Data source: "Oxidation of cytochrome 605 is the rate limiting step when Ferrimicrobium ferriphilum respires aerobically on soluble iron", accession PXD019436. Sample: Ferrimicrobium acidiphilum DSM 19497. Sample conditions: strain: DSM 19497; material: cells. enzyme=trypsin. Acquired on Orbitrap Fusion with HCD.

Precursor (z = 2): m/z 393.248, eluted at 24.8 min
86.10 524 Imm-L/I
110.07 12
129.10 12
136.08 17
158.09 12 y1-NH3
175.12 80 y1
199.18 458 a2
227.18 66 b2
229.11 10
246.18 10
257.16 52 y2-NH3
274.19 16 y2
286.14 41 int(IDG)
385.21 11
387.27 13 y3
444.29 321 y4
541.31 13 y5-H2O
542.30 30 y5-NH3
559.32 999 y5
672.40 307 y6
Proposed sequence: IIDGIVR
Confidence: 0.99
Modifications: none
Matched intensity: 98%
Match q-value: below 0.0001
Protein: Putative dihydroneopterin aldolase (folB, A0A0D8FUL9)
Species: Ferrimicrobium acidiphilum
Stretches of unproven order: none